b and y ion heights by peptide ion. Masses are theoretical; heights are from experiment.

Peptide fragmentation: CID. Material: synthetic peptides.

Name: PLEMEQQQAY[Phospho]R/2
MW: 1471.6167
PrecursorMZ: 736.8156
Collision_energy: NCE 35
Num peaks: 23
211.144 20 b2
340.187 190 b3
373.155 20 y5^2
418.149 200 y2
471.227 140 b4
489.186 330 y3
501.706 30 y7^2
567.226 50 y8^2
600.270 440 b5
617.244 140 y4
631.747 60 y9^2
688.289 410 y10^2
728.328 999 b6
745.303 30 y5
856.387 539 b7
873.361 40 y6
984.445 340 b8
1002.404 190 y7
1055.483 110 b9
1133.445 390 y8
1262.487 170 y9
1298.512 80 b10
1375.571 20 y10

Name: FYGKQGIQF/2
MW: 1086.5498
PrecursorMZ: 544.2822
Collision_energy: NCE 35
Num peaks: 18
166.086 40 y1
294.145 100 y2
311.139 270 b2
312.661 40 b5^2
368.160 40 b3
397.713 20 b7^2
461.743 609 b8^2
464.250 20 y4
470.748 180 y8^2
496.255 50 b4
592.309 50 y5
624.314 40 b5
681.336 20 b6
720.404 40 y6
777.425 999 y7
794.420 270 b7
922.478 110 b8
940.489 40 y8

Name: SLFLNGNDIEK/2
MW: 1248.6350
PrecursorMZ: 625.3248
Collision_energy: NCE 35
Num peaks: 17
201.123 70 b2
276.155 40 y2
348.192 300 b3
389.239 30 y3
461.276 150 b4
504.266 50 y4
525.267 999 y9^2
575.319 100 b5
581.809 20 y10^2
618.309 40 y5
675.331 400 y6
789.374 749 y7
861.410 20 b8
902.458 440 y8
974.494 30 b9
1049.526 320 y9
1103.537 60 b10

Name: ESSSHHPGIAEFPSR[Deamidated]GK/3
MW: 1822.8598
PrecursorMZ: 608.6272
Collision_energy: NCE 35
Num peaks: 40
204.134 130 y2
217.082 10 b2
273.156 90 y5^2
346.690 120 y6^2
361.219 10 y3
391.146 10 b4
410.173 70 b8^2
411.211 10 y7^2
446.730 50 y8^2
448.251 70 y4
466.715 180 b9^2
502.233 320 b10^2
503.272 110 y9^2
528.205 70 b5
545.304 999 y5
566.755 569 b11^2
580.309 659 y11^2
640.289 589 b12^2
648.838 80 y12^2
665.264 290 b6
688.815 30 b13^2
692.373 490 y6
717.368 90 y13^2
732.331 20 b14^2
760.884 60 y14^2
762.317 20 b7
804.400 210 y15^2
810.874 30 b15^2
819.338 20 b8
821.415 350 y7
839.384 60 b16^2
847.916 20 y16^2
892.452 290 y8
932.422 30 b9
1003.459 30 b10
1005.536 20 y9
1062.558 20 y10
1132.502 20 b11
1159.611 10 y11
1279.570 10 b12

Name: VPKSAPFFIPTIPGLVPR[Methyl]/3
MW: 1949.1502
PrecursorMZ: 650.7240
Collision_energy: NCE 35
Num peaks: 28
286.187 50 y2
326.711 240 y6^2
383.253 50 y7^2
385.256 40 y3
437.745 80 b8^2
482.303 999 y9^2
483.293 80 b5
494.287 330 b9^2
498.340 30 y4
538.845 60 y10^2
542.813 30 b10^2
555.361 80 y5
593.337 280 b11^2
612.379 20 y11^2
652.414 10 y6
698.405 20 b13^2
727.414 30 b7
734.440 20 y13^2
765.498 30 y7
783.458 20 b15^2
832.992 20 b16^2
866.546 40 y8
874.482 110 b8
877.522 10 y16^2
963.599 420 y9
987.566 519 b9
1185.667 20 b11
1298.751 70 b12

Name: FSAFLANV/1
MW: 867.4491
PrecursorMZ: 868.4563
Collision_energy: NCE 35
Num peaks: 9
303.166 25 y3
306.145 49 b3
416.250 123 y4
453.213 37 b4
563.319 160 y5
566.297 395 b5
634.356 173 y6
637.334 999 b6
751.377 666 b7